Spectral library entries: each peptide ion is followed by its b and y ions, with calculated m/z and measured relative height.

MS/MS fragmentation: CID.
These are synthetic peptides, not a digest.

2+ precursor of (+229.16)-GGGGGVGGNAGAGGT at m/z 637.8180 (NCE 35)
234.108		3 y3+,
287.192		9 b1+,
305.146		7 y4+,
344.213		43 b2+,
362.167		26 y5+,
401.235		3 b3+,
433.204		24 y6+,
458.256		10 b4+,
515.278		10 b5+,
547.247		17 y7+,
604.269		19 y8+,
614.346		98 b6+,
661.290		59 y9+,
671.367		28 b7+,
728.389		17 b8+,
760.358		5 y10+,
817.380		7 y11+,
842.432		59 b9+,
874.401		3 y12+,
913.469		100 b10+,
931.423		3 y13+,
970.490		33 b11+,
988.444		2 y14+,
1041.527		95 b12+,
1098.549		16 b13+

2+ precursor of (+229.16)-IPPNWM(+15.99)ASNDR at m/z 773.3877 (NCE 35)
343.254		54 b1+,
440.307		1 b2+,
553.738		2 y9++,
562.258		3 y5+,
602.264		60 y10++,
651.403		1 b4+,
709.293		2 y6+,
837.482		2 b5+,
895.373		2 y7+,
984.517		2 b6+,
1009.416		2 y8+,
1055.555		1 b7+,
1106.468		3 y9+,
1142.587		1 b8+,
1203.521		100 y10+,
1371.656		6 b10+

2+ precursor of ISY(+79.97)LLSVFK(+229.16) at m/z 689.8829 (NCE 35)
376.276		25 y1+,
444.153		5 b3+,
523.344		100 y2+,
557.237		11 b4+,
589.825		2 y7++,
622.413		14 y3+,
633.341		5 y8++,
670.321		19 b5+,
709.445		31 y4+,
757.353		3 b6+,
822.529		8 y5+,
856.422		20 b7+,
935.613		4 y6+,
1003.490		8 b8+

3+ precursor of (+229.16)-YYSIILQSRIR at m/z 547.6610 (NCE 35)
175.119		15 y1+,
288.203		7 y2+,
330.201		4 y5++,
386.743		13 y6++,
393.234		7 b1+,
443.285		7 y7++,
444.304		7 y3+,
499.827		4 y8++,
531.336		26 y4+,
556.297		4 b2+,
624.875		22 y10++,
643.329		54 b3+,
659.395		17 y5+,
677.390		63 b9++,
733.932		48 b10++,
756.413		100 b4+,
772.479		13 y6+,
869.497		48 b5+,
885.563		2 y7+,
982.581		9 b6+

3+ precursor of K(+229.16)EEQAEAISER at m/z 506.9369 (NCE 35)
175.119		14 y1+,
244.158		2 b2++,
288.161		2 y5++,
304.162		17 y2+,
308.679		9 b3++,
352.682		4 y6++,
372.708		37 b4++,
388.201		15 y7++,
391.194		50 y3+,
408.227		57 b5++,
452.230		15 y8++,
472.748		61 b6++,
487.308		44 b2+,
504.278		3 y4+,
516.751		3 y9++,
564.809		100 b8++,
575.315		46 y5+,
581.273		3 y10++,
608.325		35 b9++,
616.350		14 b3+,
672.846		22 b10++,
704.357		30 y6+,
744.409		8 b4+,
775.394		19 y7+,
815.446		4 b5+,
903.453		3 y8+

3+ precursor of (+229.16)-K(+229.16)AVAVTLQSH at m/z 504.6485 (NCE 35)
156.077		12 y1+,
243.109		11 y2+,
294.218		3 b1++,
329.736		5 b2++,
371.167		1 y3+,
379.270		11 b3++,
414.789		9 b4++,
464.323		20 b5++,
484.251		4 y4+,
514.847		21 b6++,
571.389		23 b7++,
585.299		5 y5+,
587.428		3 b1+,
635.418		100 b8++,
678.934		83 b9++,
684.367		1 y6+,
755.405		2 y7+,
757.534		1 b3+,
828.571		1 b4+,
927.639		3 b5+,
1141.771		2 b7+

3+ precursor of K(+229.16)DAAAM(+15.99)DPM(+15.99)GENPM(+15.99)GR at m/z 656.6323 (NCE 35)
232.140		5 y2+,
238.618		3 y4++,
343.705		4 b5++,
360.161		1 y6++,
379.176		3 y3+,
417.223		19 b6++,
462.189		2 y8++,
473.292		6 b2+,
474.737		35 b7++,
476.229		59 y4+,
510.716		100 y9++,
523.263		6 b8++,
544.329		9 b3+,
568.229		32 y10++,
590.271		52 y5+,
596.781		37 b9++,
615.366		20 b4+,
625.291		38 b10++,
641.747		74 y11++,
677.265		16 y12++,
686.403		21 b5+,
689.813		49 b11++,
712.784		3 y13++,
719.314		4 y6+,
746.834		92 b12++,
748.302		18 y14++,
776.336		16 y7+,
795.360		4 b13++,
833.439		15 b6+,
868.878		23 b14++,
897.389		13 b15++,
923.371		4 y8+,
948.466		36 b7+,
1020.424		26 y9+,
1135.451		11 y10+,
1282.486		2 y11+

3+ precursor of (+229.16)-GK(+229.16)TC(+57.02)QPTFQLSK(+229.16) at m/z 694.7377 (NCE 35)
373.252		2 b3++,
376.276		15 y1+,
453.268		13 b4++,
463.308		61 y2+,
517.297		73 b5++,
525.313		12 y7++,
565.823		6 b6++,
576.392		48 y3+,
616.347		48 b7++,
644.450		3 b2+,
669.358		2 y9++,
689.881		6 b8++,
704.450		24 y4+,
745.497		7 b3+,
753.911		100 b9++,
810.453		51 b10++,
851.519		27 y5+,
853.969		10 b11++,
905.528		3 b4+,
952.567		10 y6+,
1033.586		24 b5+,
1049.619		32 y7+,
1177.678		2 y8+,
1231.687		2 b7+,
1378.755		1 b8+,
1438.756		2 y10+

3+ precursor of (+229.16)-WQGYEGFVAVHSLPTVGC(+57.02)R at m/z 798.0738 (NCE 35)
335.150		1 y2+,
345.174		1 y6++,
392.171		4 y3+,
416.250		3 b1+,
491.239		3 y4+,
513.761		29 y9++,
544.308		5 b2+,
563.295		9 y10++,
592.287		3 y5+,
601.330		5 b3+,
648.348		9 y12++,
689.340		100 y6+,
721.882		7 y13++,
750.393		11 y14++,
752.383		61 b11++,
764.393		12 b4+,
802.424		5 y7+,
814.914		2 y15++,
852.441		29 b13++,
889.456		66 y8+,
893.435		11 b5+,
896.446		9 y16++,
900.967		4 b14++,
924.957		5 y17++,
950.457		27 b6+,
951.491		17 b15++,
988.986		5 y18++,
1001.025		4 b16++,
1026.515		55 y9+,
1029.536		3 b17++,
1097.525		28 b7+,
1109.551		9 b18++,
1125.583		12 y10+,
1196.620		22 y11+,
1267.631		22 b9+,
1295.689		2 y12+,
1366.699		43 b10+

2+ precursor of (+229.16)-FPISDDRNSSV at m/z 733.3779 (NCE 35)
377.239		46 b1+,
474.291		2 b2+,
530.785		9 b7++,
545.262		4 y10++,
562.294		37 y5+,
587.375		14 b3+,
631.322		3 b9++,
674.407		15 b4+,
677.321		100 y6+,
789.434		90 b5+,
792.348		3 y7+,
879.380		7 y8+,
904.461		31 b6+,
992.464		3 y9+,
1089.517		96 y10+

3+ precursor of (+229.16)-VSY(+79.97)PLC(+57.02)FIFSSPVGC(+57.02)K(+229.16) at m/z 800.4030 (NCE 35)
329.239		2 b1+,
376.276		26 y1+,
395.228		26 y5++,
438.744		14 y6++,
482.260		5 y7++,
536.306		14 y2+,
555.794		12 y8++,
593.328		39 y3+,
612.336		7 y9++,
659.300		7 b3+,
685.871		14 y10++,
692.396		11 y4+,
756.353		7 b4+,
765.886		18 y11++,
789.449		100 y5+,
822.428		2 y12++,
869.437		9 b5+,
876.481		32 y6+,
963.513		23 y7+,
1029.468		16 b6+,
1110.582		14 y8+,
1176.536		14 b7+,
1289.620		12 b8+,
1436.689		4 b9+,
1610.753		2 b11+

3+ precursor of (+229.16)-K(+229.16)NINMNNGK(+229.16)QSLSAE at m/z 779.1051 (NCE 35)
294.218		4 b1++,
351.239		19 b2++,
407.781		27 b3++,
419.214		4 y4+,
464.803		85 b4++,
530.323		73 b5++,
581.817		4 y9++,
587.428		100 b1+,
634.304		85 y6+,
638.838		15 y10++,
644.366		50 b7++,
672.877		31 b8++,
701.471		31 b2+,
704.359		4 y11++,
761.380		19 y12++,
814.555		12 b3+,
851.505		69 b9++,
915.535		46 b10++,
928.598		35 b4+,
959.051		46 b11++,
991.562		12 y7+,
1015.593		46 b12++,
1048.584		31 y8+,
1059.639		31 b5+,
1162.627		19 y9+,
1173.681		12 b6+,
1276.669		19 y10+,
1287.724		4 b7+,
1407.710		8 y11+,
1521.753		8 y12+

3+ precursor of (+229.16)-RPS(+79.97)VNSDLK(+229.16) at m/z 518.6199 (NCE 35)
193.639		5 b1++,
242.166		5 b2++,
245.184		1 y2++,
302.697		2 y3++,
346.213		5 y4++,
375.199		7 b4++,
376.276		64 y1+,
386.271		19 b1+,
403.234		4 y5++,
432.221		70 b5++,
452.769		8 y6++,
475.737		52 b6++,
483.324		11 b2+,
489.360		100 y2+,
533.250		29 b7++,
536.268		11 y7++,
584.794		20 y8++,
589.792		14 b8++,
604.387		27 y3+,
650.322		18 b3+,
691.419		43 y4+,
749.391		3 b4+,
805.462		24 y5+,
863.434		5 b5+,
904.530		8 y6+,
950.466		1 b6+